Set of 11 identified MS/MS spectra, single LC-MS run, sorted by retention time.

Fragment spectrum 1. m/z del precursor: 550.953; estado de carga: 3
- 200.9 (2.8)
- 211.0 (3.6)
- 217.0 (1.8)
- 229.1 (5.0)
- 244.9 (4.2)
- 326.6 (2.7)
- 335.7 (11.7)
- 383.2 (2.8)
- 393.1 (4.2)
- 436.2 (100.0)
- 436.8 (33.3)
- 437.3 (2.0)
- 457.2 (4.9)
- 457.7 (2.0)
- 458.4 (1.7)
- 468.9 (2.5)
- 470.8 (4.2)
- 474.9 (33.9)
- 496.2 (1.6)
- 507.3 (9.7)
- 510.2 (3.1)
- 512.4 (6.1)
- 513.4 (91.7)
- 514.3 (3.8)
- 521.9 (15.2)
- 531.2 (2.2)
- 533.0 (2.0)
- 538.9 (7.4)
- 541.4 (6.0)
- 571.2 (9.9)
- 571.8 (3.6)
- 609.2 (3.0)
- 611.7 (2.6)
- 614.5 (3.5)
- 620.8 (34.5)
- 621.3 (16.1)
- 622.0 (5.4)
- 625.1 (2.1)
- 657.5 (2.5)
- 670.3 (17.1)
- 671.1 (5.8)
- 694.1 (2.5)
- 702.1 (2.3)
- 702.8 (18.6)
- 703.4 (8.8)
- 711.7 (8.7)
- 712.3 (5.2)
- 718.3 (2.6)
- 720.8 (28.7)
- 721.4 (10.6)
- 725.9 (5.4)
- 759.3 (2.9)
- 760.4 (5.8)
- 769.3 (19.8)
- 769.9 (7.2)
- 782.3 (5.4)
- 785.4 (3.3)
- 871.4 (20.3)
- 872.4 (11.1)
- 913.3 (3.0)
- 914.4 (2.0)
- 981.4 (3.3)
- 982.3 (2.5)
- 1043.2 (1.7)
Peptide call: IPTVVVEGADGTEHAR
Assignment confidence: 99%
Fragment annotation: 383.2 (y3), 512.4 (y4), 670.3 (y6), 335.7 (y6^2), 785.4 (y7), 913.3 (y9), 457.2 (y9^2), 521.9 (y10^2), 571.2 (y11^2), 620.8 (y12^2), 720.8 (y14^2), 769.3 (y15^2), 513.4 (y15^3), 981.4 (b10), 703.4 (b14^2), 914.4 (y9 M+1), 982.3 (b10 M+1)

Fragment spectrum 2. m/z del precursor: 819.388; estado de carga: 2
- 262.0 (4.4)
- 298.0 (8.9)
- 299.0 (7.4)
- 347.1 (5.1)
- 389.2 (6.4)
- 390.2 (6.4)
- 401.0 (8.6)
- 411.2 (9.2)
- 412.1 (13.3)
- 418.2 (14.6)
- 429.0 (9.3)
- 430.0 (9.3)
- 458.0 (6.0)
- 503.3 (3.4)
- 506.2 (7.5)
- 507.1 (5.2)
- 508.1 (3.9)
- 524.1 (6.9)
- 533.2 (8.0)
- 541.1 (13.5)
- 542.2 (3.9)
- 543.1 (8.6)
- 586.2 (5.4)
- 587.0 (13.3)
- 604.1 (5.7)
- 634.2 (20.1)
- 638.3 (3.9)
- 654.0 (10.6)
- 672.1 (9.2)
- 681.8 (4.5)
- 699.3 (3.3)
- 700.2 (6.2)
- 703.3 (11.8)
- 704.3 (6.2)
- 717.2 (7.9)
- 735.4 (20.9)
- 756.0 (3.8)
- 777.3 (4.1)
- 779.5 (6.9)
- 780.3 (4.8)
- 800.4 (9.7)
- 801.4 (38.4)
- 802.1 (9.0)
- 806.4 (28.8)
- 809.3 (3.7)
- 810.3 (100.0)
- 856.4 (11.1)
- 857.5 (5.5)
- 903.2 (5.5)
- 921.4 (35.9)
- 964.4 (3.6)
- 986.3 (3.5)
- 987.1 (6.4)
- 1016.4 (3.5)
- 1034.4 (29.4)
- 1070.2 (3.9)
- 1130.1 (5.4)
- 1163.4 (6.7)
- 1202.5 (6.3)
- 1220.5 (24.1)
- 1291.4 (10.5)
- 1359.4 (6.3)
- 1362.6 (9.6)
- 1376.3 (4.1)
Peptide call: QFAAGELDATTDGVSR
Assignment confidence: 99%
Fragment annotation: 262.0 (y2), 533.2 (y5), 634.2 (y6), 735.4 (y7), 806.4 (y8), 921.4 (y9), 1034.4 (y10), 1163.4 (y11), 1291.4 (y13), 1362.6 (y14), 681.8 (y14^2), 347.1 (b3), 604.1 (b6), 1016.4 (y10-H2O), 401.0 (b4-NH3), 458.0 (b5-NH3), 586.2 (b6-H2O), 587.0 (b6-NH3), 699.3 (b7-H2O), 700.2 (b7-NH3), 418.2 (b4 or y4), 1220.5 (y12 or b12), 810.3 (p-H2O^2)

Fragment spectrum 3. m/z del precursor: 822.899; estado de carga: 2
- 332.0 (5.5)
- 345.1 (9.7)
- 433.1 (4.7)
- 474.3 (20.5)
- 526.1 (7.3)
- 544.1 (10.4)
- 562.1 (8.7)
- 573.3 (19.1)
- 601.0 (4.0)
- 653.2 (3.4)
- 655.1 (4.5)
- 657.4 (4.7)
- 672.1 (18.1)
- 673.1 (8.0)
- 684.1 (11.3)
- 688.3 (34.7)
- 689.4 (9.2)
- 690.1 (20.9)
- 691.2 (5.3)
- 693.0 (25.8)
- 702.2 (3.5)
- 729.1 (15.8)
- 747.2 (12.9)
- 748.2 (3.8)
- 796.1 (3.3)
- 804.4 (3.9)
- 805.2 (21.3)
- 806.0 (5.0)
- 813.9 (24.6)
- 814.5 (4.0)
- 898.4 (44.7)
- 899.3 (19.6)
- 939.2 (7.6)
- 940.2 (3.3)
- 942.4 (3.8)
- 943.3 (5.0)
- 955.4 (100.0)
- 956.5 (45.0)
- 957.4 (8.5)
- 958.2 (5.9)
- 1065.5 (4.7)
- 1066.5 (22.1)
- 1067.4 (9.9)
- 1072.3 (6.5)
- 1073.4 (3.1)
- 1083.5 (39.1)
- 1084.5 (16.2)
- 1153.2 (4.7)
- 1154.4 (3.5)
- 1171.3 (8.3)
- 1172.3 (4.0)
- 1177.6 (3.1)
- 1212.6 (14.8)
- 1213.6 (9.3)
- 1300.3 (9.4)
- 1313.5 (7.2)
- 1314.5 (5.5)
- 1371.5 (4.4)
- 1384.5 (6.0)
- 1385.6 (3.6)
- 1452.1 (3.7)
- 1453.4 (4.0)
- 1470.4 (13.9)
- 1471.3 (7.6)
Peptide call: MEATEQGPIDVEAVR
Assignment confidence: 99%
Fragment annotation: 345.1 (y3), 474.3 (y4), 573.3 (y5), 688.3 (y6), 898.4 (y8), 955.4 (y9), 1083.5 (y10), 1212.6 (y11), 1313.5 (y12), 657.4 (y12^2), 1384.5 (y13), 693.0 (y13^2), 332.0 (b3), 433.1 (b4), 562.1 (b5), 690.1 (b6), 747.2 (b7), 957.4 (b9), 1072.3 (b10), 1171.3 (b11), 1300.3 (b12), 1371.5 (b13), 1065.5 (y10-H2O), 1066.5 (y10-NH3), 544.1 (b5-H2O), 672.1 (b6-H2O), 939.2 (b9-H2O), 813.9 (p-H2O^2), 689.4 (y6 M+1), 691.2 (b6 M+1), 748.2 (b7 M+1), 899.3 (y8 M+1), 956.5 (y9 M+1), 958.2 (b9 M+1), 1067.4 (y10-NH3 M+1), 1073.4 (b10 M+1), 1084.5 (y10 M+1), 1172.3 (b11 M+1), 1213.6 (y11 M+1), 1314.5 (y12 M+1), 1385.6 (y13 M+1)

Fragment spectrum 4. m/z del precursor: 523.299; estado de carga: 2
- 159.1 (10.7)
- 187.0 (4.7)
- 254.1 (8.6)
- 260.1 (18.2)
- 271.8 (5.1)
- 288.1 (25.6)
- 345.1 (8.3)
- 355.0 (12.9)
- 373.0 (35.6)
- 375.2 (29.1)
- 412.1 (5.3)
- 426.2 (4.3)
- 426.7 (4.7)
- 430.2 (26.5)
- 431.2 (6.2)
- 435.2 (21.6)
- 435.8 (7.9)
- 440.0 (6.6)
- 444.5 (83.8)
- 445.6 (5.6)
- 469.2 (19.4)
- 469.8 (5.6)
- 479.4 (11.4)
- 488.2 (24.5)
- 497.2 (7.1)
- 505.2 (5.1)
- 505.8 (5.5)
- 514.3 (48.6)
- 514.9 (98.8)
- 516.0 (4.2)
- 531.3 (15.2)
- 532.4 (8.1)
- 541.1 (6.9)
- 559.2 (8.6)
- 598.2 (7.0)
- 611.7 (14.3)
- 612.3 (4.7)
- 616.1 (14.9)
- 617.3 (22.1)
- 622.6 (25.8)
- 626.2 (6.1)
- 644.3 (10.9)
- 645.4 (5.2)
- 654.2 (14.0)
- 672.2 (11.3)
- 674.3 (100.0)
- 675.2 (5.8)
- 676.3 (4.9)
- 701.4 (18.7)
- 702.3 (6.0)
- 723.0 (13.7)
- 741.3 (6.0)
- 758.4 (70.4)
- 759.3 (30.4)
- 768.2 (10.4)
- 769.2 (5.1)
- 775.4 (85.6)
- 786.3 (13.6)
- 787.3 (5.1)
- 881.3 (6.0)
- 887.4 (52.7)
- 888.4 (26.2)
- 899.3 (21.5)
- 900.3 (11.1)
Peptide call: SAEGGLTGIIK
Assignment confidence: 99%
Fragment annotation: 373.0 (y3), 430.2 (y4), 531.3 (y5), 644.3 (y6), 701.4 (y7), 758.4 (y8), 887.4 (y9), 444.5 (y9^2), 159.1 (b2), 288.1 (b3), 345.1 (b4), 616.1 (b7), 786.3 (b9), 899.3 (b10), 412.1 (y4-H2O), 741.3 (y8-NH3), 497.2 (b6-H2O), 598.2 (b7-H2O), 768.2 (b9-H2O), 881.3 (b10-H2O), 260.1 (y2 or a3), 514.3 (p-H2O^2), 431.2 (y4 M+1), 645.4 (y6 M+1), 702.3 (y7 M+1), 759.3 (y8 M+1), 769.2 (b9-H2O M+1), 787.3 (b9 M+1), 888.4 (y9 M+1), 900.3 (b10 M+1)

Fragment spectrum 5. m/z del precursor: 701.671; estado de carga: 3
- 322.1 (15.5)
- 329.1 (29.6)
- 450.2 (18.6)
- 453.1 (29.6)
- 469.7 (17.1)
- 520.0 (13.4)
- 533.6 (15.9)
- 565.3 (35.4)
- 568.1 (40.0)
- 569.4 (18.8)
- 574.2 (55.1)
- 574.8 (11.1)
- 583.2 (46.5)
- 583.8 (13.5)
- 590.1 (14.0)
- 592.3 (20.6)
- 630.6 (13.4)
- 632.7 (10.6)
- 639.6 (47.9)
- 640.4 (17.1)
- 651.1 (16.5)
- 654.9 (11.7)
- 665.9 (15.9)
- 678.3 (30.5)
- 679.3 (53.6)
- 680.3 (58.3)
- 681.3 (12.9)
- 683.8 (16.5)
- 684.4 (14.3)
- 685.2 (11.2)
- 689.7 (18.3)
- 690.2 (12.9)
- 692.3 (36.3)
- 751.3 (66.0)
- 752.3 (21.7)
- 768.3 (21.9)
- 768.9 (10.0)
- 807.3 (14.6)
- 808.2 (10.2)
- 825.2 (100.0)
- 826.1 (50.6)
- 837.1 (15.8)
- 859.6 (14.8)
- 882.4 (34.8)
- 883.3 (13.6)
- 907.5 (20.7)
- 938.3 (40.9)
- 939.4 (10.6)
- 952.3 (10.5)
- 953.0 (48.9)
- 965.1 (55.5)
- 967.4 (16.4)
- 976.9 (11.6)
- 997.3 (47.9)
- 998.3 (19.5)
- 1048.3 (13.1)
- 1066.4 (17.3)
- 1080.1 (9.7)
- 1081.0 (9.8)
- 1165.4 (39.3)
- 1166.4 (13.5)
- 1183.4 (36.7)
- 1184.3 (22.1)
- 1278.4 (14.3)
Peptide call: VVTNEDHAVTVIEQDYDR
Assignment confidence: 99%
Fragment annotation: 453.1 (y3), 568.1 (y4), 825.2 (y6), 938.3 (y7), 469.7 (y7^2), 654.9 (y11^2), 953.0 (y16^2), 1066.4 (b10), 533.6 (b10^2), 1165.4 (b11), 583.2 (b11^2), 1278.4 (b12), 639.6 (b12^2), 768.3 (b14^2), 907.5 (b16^2), 965.1 (b17^2), 574.2 (b11-H2O^2), 826.1 (y6 M+1), 939.4 (y7 M+1), 1166.4 (b11 M+1)

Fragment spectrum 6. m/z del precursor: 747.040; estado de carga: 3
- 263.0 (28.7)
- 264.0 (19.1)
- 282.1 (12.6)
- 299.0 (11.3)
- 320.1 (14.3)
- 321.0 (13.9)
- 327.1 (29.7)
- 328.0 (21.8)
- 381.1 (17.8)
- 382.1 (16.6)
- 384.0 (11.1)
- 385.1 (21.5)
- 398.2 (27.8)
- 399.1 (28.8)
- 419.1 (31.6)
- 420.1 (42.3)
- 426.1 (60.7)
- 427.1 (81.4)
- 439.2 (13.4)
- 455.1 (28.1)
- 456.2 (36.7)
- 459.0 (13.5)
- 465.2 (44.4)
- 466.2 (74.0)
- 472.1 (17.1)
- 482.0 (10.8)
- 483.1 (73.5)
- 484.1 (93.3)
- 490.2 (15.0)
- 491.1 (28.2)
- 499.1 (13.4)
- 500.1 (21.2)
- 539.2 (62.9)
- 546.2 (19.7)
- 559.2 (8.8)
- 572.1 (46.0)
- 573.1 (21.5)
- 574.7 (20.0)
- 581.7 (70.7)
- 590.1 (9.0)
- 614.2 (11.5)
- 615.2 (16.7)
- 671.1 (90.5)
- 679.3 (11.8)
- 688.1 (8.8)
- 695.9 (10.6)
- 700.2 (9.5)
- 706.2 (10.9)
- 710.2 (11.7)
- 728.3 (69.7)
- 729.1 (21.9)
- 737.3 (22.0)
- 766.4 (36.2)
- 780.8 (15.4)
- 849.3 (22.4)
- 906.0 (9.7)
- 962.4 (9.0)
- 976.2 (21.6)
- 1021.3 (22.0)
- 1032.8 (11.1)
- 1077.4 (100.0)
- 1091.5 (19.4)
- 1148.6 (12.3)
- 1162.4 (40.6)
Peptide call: AHVNQIGEIEAPDVSFEDIR
Assignment confidence: 99%
Fragment annotation: 679.3 (y5), 766.4 (y6), 1077.4 (y9), 539.2 (y9^2), 1148.6 (y10), 574.7 (y10^2), 695.9 (y12^2), 849.3 (b8), 962.4 (b9), 1091.5 (b10), 546.2 (b10^2), 1162.4 (b11), 581.7 (b11^2), 688.1 (b13^2), 737.3 (b14^2), 780.8 (b15^2), 976.2 (b18^2), 1032.8 (b19^2), 385.1 (y3-H2O), 728.3 (b14-H2O^2)

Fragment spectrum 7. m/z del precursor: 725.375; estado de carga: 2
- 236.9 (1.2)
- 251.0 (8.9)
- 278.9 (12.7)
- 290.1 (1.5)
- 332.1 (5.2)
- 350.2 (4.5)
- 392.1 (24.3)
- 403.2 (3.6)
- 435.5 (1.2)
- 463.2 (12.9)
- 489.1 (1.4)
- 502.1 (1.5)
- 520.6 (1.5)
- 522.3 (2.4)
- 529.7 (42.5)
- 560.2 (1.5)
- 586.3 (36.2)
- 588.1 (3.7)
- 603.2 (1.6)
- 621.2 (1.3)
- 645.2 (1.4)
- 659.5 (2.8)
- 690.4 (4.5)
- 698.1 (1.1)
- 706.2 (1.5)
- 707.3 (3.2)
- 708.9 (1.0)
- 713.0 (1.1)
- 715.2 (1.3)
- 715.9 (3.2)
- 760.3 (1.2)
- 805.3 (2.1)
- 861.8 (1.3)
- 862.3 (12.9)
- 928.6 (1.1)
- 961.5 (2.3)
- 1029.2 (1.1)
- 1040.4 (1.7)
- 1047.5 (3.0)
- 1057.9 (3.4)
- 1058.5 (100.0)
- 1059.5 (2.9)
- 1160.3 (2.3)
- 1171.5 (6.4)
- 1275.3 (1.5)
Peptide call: MFLPVGDSTVIDR
Assignment confidence: 99%
Fragment annotation: 290.1 (y2), 403.2 (y3), 690.4 (y6), 805.3 (y7), 862.3 (y8), 961.5 (y9), 1058.5 (y10), 529.7 (y10^2), 1171.5 (y11), 278.9 (b2), 392.1 (b3), 489.1 (b4), 588.1 (b5), 645.2 (b6), 760.3 (b7), 1047.5 (b10), 251.0 (a2), 586.3 (y11^2 or y5-NH3), 1059.5 (y10 M+1)

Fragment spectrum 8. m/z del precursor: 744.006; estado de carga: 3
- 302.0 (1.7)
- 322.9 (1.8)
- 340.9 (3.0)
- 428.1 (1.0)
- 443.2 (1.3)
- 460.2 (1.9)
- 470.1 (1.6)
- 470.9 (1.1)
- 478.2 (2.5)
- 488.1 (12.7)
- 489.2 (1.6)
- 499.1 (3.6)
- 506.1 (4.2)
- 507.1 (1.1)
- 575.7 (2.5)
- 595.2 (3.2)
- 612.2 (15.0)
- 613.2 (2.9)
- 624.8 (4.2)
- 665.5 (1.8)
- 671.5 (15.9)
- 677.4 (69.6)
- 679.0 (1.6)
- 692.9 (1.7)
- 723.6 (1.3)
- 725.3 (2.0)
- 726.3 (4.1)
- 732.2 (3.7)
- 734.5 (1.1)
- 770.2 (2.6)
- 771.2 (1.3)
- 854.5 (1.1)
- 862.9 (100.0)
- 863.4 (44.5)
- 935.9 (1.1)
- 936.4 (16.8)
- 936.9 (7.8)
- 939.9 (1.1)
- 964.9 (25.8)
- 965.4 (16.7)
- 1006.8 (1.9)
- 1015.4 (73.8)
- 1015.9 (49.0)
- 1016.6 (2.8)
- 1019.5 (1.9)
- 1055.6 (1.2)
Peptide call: SITGFPNEWEEGIVDEHDR
Assignment confidence: 90%
Fragment annotation: 770.2 (y6), 862.9 (y14^2), 575.7 (y14^3), 936.4 (y15^2), 624.8 (y15^3), 964.9 (y16^2), 1015.4 (y17^2), 677.4 (y17^3), 506.1 (b5), 488.1 (b5-H2O), 478.2 (a5), 671.5 (y17-H2O^3 or y5), 489.2 (b5-H2O M+1), 507.1 (b5 M+1), 771.2 (y6 M+1)

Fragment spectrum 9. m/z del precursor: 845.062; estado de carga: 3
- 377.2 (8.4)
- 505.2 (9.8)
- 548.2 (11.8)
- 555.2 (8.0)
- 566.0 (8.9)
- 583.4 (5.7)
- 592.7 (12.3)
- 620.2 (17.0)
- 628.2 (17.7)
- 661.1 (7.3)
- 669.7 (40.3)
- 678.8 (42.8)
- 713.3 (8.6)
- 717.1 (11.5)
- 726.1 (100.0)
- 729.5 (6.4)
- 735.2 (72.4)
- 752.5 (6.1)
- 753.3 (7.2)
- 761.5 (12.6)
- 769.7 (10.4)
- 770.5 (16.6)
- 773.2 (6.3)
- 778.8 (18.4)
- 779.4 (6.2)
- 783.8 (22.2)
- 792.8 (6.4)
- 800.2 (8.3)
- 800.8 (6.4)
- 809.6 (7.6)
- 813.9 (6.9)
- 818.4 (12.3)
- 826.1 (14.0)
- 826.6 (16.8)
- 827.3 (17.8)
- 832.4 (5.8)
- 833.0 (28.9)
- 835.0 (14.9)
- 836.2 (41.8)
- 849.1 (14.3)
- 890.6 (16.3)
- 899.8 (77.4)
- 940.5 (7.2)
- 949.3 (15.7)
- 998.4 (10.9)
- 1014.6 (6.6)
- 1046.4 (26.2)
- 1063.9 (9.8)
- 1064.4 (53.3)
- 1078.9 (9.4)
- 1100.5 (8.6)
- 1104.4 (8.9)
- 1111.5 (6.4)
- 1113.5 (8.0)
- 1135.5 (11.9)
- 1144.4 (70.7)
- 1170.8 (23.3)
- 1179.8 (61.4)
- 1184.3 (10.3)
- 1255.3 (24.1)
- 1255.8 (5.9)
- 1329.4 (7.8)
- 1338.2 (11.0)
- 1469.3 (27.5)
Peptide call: TPDQLSENIDAATIDLTDDQMAR
Assignment confidence: 99%
Fragment annotation: 377.2 (y3), 505.2 (y4), 620.2 (y5), 735.2 (y6), 836.2 (y7), 949.3 (y8), 1064.4 (y9), 555.2 (b5), 998.4 (b9), 1113.5 (b10), 1184.3 (b11), 592.7 (b11^2), 628.2 (b12^2), 678.8 (b13^2), 792.8 (b15^2), 899.8 (b17^2), 1078.9 (b20^2), 1144.4 (b21^2), 1179.8 (b22^2), 717.1 (y6-H2O), 753.3 (b7-H2O), 669.7 (b13-H2O^2), 726.1 (b14-H2O^2), 783.8 (b15-H2O^2), 1135.5 (b21-H2O^2), 1046.4 (y19^2 or y9-H2O)

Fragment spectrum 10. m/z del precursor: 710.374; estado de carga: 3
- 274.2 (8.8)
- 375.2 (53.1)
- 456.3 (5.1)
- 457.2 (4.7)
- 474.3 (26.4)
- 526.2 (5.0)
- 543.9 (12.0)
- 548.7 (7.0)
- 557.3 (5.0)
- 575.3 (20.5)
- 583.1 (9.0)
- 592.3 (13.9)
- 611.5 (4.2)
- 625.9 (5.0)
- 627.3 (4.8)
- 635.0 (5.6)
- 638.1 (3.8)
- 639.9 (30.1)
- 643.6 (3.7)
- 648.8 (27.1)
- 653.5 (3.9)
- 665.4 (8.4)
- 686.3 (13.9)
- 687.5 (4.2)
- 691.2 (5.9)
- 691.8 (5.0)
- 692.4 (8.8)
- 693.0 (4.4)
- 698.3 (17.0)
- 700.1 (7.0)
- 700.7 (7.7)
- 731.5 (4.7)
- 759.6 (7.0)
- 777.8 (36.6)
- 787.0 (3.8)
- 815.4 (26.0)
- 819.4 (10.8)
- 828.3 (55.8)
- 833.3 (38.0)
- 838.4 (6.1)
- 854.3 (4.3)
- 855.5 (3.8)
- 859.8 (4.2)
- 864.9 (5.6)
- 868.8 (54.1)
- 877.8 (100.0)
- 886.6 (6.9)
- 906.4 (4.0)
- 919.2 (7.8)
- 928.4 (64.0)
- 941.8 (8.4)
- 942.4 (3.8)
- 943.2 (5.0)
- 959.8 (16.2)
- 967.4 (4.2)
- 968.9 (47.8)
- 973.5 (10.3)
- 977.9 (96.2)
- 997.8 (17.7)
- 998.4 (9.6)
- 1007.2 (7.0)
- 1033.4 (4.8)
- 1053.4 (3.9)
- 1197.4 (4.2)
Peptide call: SGRPLDVLEESLEETVTVR
Assignment confidence: 99%
Fragment annotation: 274.2 (y2), 375.2 (y3), 474.3 (y4), 575.3 (y5), 833.3 (y7), 1033.4 (y9), 838.4 (b8), 967.4 (b9), 548.7 (b10^2), 592.3 (b11^2), 648.8 (b12^2), 777.8 (b14^2), 828.3 (b15^2), 877.8 (b16^2), 928.4 (b17^2), 977.9 (b18^2), 456.3 (y4-H2O), 557.3 (y5-H2O), 686.3 (y6-H2O), 815.4 (y7-H2O), 583.1 (b11-H2O^2), 639.9 (b12-H2O^2), 819.4 (b15-H2O^2), 868.8 (b16-H2O^2), 968.9 (b18-H2O^2)

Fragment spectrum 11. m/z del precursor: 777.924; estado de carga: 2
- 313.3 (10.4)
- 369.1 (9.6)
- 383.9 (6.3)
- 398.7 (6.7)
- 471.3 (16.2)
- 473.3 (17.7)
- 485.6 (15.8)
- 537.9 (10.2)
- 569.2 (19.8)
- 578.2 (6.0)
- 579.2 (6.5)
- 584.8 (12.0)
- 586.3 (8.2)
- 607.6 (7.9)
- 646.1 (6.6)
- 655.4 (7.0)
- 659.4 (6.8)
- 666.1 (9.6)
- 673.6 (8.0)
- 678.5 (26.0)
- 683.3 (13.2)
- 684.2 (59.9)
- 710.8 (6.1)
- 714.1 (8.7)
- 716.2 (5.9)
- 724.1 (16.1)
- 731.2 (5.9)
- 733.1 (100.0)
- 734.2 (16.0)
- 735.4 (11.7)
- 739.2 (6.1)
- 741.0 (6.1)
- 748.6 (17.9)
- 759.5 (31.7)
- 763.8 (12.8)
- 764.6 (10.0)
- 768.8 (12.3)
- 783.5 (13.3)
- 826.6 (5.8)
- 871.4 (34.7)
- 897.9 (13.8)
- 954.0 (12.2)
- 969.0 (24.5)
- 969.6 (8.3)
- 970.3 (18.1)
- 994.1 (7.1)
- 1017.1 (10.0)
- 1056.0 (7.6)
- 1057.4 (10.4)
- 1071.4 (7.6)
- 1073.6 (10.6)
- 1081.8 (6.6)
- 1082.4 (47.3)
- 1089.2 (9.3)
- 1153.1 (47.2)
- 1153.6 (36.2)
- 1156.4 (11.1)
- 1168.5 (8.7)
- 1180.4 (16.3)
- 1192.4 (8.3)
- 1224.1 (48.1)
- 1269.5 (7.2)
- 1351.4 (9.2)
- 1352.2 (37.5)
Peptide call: DAVLDAVVDAIAAQLA
Assignment confidence: 98%
Fragment annotation: 473.3 (y5), 586.3 (y6), 871.4 (y9), 970.3 (y10), 1156.4 (y12), 1269.5 (y13), 684.2 (b7), 783.5 (b8), 969.6 (b10), 1082.4 (b11), 1153.6 (b12), 569.2 (y6-NH3), 666.1 (b7-H2O), 768.8 (p-H2O^2)

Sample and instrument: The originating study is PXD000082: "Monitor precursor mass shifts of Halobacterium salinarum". Organisms in this study: Halobacterium salinarum and Homo sapiens. Conditions of this sample: strain: NRC-1; material: gas vesicle-depleted cell lysate; medium: complex Halobacterium medium with trace metals (CM+). Protein digestion was performed with trypsin. Which instrument and fragmentation? LTQ Orbitrap and CID. MS2 resolution: low (0.5 m/z tolerance).